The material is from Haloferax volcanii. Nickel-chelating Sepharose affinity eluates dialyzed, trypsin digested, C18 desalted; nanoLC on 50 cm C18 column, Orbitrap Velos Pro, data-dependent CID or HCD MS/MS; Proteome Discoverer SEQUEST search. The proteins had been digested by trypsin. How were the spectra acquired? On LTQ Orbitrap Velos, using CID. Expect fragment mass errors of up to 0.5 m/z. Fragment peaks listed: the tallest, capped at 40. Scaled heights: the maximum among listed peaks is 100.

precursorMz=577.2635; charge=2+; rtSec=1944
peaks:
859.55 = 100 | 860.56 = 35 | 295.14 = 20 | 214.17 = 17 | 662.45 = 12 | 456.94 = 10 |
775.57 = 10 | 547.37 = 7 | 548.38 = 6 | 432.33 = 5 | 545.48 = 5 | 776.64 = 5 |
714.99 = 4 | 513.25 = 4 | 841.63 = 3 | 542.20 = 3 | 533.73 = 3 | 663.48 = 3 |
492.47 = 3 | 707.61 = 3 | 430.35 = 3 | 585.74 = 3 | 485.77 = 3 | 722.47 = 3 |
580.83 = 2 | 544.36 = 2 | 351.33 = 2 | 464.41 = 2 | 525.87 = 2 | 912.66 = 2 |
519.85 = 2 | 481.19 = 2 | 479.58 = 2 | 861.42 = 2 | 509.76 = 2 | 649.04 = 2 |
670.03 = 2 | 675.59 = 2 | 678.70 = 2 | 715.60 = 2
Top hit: FM[Oxidation]PSDAGGEVK
Reliability: high
Elemental formula: C49H76N12O18S; Calculated mass: 1152.5121 Da; Mass error: +0.3 ppm; Explained intensity: 56%; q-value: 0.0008; Protein: Elongation factor 1-alpha (tef1a2, D4GWR0); Position in protein: 258-268; Precursor neutral mass: 1152.512 Da; Stretches of unproven order: F1-M2, P3-G7, G8-K11
Peak annotations:
ion	m/z
b2	295.14
y9++	430.35
y4	432.33
b7	722.47
y9-H2O	841.63
y9	859.55
y9 iso1	860.56